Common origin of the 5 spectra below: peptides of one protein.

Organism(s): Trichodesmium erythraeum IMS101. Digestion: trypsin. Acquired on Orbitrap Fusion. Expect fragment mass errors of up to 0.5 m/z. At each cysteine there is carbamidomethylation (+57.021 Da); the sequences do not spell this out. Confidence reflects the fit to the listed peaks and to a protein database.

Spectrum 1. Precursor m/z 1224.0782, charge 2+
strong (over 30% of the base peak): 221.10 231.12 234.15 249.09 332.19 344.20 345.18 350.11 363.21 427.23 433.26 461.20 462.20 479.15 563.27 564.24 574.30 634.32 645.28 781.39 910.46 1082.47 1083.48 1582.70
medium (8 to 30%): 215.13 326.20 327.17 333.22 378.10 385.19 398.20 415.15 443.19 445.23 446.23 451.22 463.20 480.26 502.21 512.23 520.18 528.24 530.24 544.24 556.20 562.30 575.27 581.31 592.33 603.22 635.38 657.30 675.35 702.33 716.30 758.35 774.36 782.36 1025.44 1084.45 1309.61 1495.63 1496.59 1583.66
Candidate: TFTEITTASGENIGDEFATVESK
Confidence in the match: high, 99%
Assignments:
234.15: y2
363.21: y3
563.27: y5
634.32: y6
781.39: y7
910.46: y8
1025.44: y9
1082.47: y10
1309.61: y12
1495.63: y14
1582.70: y15
249.09: b2
350.11: b3
479.15: b4
592.33: b5
345.18: y3-H2O
445.23: y4-NH3
231.12: b2-H2O
332.19: b3-H2O
461.20: b4-H2O
574.30: b5-H2O
675.35: b6-H2O
221.10: a2
451.22: a4
635.38: y6 13C
782.36: y7 13C
1083.48: y10 13C
1496.59: y14 13C
1583.66: y15 13C

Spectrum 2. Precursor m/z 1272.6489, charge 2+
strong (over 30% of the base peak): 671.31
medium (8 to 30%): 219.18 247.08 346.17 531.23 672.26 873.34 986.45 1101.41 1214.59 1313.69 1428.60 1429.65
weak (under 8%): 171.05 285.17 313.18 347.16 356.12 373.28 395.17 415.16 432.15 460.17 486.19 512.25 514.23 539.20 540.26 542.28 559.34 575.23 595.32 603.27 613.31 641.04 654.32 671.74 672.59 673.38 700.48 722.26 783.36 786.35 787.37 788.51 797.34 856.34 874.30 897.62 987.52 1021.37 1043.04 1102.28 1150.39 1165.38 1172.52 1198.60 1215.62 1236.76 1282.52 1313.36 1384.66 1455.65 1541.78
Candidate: VFVVNANSATIDVLDISDPSNPTR
Confidence in the match: high, 98%
Assignments:
373.28: y3
671.31: y6
786.35: y7
873.34: y8
1101.41: y10
1214.59: y11
1313.69: y12
1428.60: y13
247.08: b2
346.17: b3
559.34: b5
356.12: y3-NH3
654.32: y6-NH3
856.34: y8-NH3
542.28: b5-NH3
613.31: b6-NH3
219.18: a2
531.23: a5
986.45: y9 or b10-NH3
787.37: y7 13C
874.30: y8 13C
1102.28: y10 13C
1215.62: y11 13C
1429.65: y13 13C

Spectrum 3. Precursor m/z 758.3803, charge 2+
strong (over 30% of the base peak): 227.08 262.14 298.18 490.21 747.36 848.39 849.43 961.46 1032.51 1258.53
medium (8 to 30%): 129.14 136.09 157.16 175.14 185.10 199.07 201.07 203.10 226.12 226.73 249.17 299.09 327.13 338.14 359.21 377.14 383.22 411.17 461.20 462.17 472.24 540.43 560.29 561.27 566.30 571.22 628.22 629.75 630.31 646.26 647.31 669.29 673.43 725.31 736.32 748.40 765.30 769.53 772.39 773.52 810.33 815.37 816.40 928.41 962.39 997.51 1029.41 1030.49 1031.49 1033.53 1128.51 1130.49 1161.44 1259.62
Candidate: GAEPEAITTGVLDDK
Confidence in the match: high, 99%
Assignments:
262.14: y2
377.14: y3
490.21: y4
646.26: y6
747.36: y7
848.39: y8
961.46: y9
1032.51: y10
1161.44: y11
1258.53: y12
629.75: y12++
571.22: y5-H2O
327.13: a4
129.14: b2 or y1-H2O
472.24: y4-H2O or y9-H2O++
647.31: y6 13C
748.40: y7 13C
849.43: y8 13C
962.39: y9 13C
1033.53: y10 13C
1259.62: y12 13C

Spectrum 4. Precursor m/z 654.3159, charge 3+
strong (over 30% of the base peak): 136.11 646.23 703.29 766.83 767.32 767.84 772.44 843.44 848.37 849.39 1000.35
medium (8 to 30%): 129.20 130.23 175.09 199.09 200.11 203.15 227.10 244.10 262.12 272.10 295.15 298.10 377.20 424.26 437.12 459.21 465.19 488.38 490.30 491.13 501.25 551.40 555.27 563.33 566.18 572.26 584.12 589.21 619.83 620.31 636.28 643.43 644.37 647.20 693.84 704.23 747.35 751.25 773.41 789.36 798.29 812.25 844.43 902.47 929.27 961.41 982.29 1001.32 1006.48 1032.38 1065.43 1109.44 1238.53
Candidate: SDDKGAEPEAITTGVLDDK
Confidence in the match: high, 99%
Assignments:
262.12: y2
377.20: y3
490.30: y4
589.21: y5
295.15: y5++
646.23: y6
747.35: y7
848.37: y8
961.41: y9
1032.38: y10
203.15: b2
703.29: b7
929.27: b9
465.19: b9++
1000.35: b10
244.10: y2-H2O
175.09: a2
572.26: y5-NH3 or y11-H2O++
491.13: y4 13C
647.20: y6 13C
704.23: b7 13C
1001.32: b10 13C

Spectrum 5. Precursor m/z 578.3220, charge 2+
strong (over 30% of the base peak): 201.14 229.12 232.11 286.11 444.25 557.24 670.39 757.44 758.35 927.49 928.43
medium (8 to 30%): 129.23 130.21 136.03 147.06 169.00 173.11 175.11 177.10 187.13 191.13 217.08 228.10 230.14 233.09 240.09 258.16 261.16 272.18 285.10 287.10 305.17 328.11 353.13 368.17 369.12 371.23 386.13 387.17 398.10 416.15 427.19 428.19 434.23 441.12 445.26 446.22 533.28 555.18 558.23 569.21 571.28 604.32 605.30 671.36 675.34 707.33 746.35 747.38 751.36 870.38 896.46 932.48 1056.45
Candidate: VEGLSLLPDGR
Confidence in the match: high, 99%
Assignments:
175.11: y1
232.11: y2
444.25: y4
557.24: y5
670.39: y6
757.44: y7
870.38: y8
927.49: y9
1056.45: y10
229.12: b2
286.11: b3
427.19: y4-NH3
201.14: a2
258.16: a3
371.23: a4
896.46: a9
569.21: precursor-H2O++
445.26: y4 13C
558.23: y5 13C
671.36: y6 13C
758.35: y7 13C
928.43: y9 13C

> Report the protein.
Hemolysin-type calcium-binding region (Tery_3467, Q10YW6).

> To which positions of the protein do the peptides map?
VFVVNANSATIDVLDISDPSNPTR (53-76), VEGLSLLPDGR (629-639), SDDKGAEPEAITTGVLDDK (834-852), GAEPEAITTGVLDDK (838-852), TFTEITTASGENIGDEFATVESK (1100-1122).

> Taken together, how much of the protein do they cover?
77 of its 1175 residues (7%).